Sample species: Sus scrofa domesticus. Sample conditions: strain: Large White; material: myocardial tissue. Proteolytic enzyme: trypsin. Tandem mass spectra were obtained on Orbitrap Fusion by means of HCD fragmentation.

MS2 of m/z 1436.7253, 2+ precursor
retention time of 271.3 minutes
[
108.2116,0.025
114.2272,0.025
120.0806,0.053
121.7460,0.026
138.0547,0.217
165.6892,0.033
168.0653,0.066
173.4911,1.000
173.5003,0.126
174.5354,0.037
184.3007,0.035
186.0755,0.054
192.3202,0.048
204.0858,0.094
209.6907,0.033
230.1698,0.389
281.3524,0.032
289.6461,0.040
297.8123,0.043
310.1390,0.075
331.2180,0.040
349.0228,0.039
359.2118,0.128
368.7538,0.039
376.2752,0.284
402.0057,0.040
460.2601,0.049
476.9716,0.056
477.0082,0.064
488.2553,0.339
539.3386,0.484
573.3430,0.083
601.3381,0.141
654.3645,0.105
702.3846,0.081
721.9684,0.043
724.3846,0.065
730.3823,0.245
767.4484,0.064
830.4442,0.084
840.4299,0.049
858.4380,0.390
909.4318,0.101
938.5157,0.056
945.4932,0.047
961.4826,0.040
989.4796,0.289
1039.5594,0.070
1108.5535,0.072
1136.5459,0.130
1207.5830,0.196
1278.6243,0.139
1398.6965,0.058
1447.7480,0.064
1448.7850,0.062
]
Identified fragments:
120.0806: imm F
230.1698: cleaved tag
310.1390: PPD internal
331.2180: a(1)+
359.2118: b(1)+
376.2752: y(1)+
460.2601: a(2)+
488.2553: b(2)+
539.3386: y(2)+
573.3430: a(3)+
601.3381: b(3)+
654.3645: y(3)+
702.3846: a(4)+
724.3846: y(11)++
730.3823: b(4)+
767.4484: y(4)+
830.4442: a(5)+
840.4299: b(5)-H2O+
858.4380: b(5)+
938.5157: y(6)+
961.4826: a(6)+
989.4796: b(6)+
1039.5594: y(7)+
1108.5535: a(7)+
1136.5459: b(7)+
1207.5830: b(8)+
1278.6243: b(9)+
1447.7480: y(11)+
Proposed peptides:
  (+229.16)-EEIEQMFAAFPPDVTGNLDYK(+229.16): 0.99
PTMs: a TMT 6/10/11-plex tag on the N-terminus and a TMT 6/10/11-plex tag on K21 | Chemical formula: C125[13C]8H200N26[15N]2O40S | Calculated mass: 2871.4406 Da | Explained intensity: 63% | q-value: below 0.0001 | Precursor neutral mass: 2871.436 Da | Order not shown by the fragments: P11-V14, G16-N17